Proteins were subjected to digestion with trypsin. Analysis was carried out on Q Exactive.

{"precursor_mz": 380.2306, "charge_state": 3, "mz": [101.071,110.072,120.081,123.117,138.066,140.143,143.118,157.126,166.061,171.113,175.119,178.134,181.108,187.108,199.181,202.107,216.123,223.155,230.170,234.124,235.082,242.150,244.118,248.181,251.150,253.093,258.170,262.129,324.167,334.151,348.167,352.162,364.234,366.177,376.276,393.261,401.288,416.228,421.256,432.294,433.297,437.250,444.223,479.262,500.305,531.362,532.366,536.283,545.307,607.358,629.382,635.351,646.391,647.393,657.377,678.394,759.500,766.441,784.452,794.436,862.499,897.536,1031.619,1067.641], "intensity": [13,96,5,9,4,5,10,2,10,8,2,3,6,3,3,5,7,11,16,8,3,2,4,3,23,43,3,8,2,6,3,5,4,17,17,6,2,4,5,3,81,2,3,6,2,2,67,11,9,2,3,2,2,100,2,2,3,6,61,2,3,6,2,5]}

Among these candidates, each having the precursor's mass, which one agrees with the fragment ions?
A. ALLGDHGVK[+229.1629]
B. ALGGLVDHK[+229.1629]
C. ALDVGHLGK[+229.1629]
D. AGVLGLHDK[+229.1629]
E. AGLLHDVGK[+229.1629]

AGLLHDVGK[+229.1629], choice E.

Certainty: 0.99
Explained peaks: 647.39 [y4], 110.07 [imm H], 433.30 [y2], 532.37 [y3], 784.45 [y5], 253.09 [int. HD], 251.15 [int. LH], 376.28 [y1], 366.18 [int. LHD], 230.17 [tag ion], 101.07 [a2], 223.16 [int. LH-CO], 143.12 [int. GL-CO], 171.11 [int. GL], 897.54 [y6], 479.26 [int. LLHD], 766.44 [y5-H2O], 1067.64 [y8], 352.16 [int. HDV], 421.26 [int. GLLH], 364.23 [int. LLH], 629.38 [y4-H2O], 258.17 [y3-NH3++], 242.15 [b3]